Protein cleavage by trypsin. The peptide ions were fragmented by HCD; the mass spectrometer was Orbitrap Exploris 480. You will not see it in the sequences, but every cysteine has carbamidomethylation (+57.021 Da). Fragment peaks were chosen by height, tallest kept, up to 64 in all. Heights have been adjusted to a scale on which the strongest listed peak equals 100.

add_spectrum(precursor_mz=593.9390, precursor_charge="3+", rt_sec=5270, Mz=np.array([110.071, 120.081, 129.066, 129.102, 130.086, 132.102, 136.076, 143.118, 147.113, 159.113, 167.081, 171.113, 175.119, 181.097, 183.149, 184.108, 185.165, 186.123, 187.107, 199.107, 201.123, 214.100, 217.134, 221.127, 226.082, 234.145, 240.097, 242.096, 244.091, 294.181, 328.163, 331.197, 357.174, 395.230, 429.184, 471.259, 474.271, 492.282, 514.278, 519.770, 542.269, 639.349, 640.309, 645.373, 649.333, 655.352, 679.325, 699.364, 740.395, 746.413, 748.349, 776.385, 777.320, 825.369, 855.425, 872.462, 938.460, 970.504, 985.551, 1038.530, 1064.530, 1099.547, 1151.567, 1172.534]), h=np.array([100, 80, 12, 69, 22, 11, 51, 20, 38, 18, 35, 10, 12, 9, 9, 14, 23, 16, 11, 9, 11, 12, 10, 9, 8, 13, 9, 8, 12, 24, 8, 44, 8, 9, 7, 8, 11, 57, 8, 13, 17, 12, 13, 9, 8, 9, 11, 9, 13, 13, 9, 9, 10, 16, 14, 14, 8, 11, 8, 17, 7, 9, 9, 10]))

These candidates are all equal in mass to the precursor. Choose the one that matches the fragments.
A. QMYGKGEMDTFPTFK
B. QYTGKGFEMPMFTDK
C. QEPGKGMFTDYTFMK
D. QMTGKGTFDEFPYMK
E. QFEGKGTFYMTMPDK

Option A.

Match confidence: 99%
Peak identities:
* 120.081 = F immonium
* 129.102 = y1-H2O
* 492.282 = y4
* 136.076 = Y immonium
* 147.113 = y1
* 294.181 = y2
* 130.086 = y1-NH3
* 855.425 = y7
* 740.395 = y6
* 639.349 = y5
* 679.325 = y12^2
* 474.271 = y4-H2O
* 777.320 = b7-NH3
* 1172.534 = y10
* 395.230 = y3
* 242.096 = b2-H2O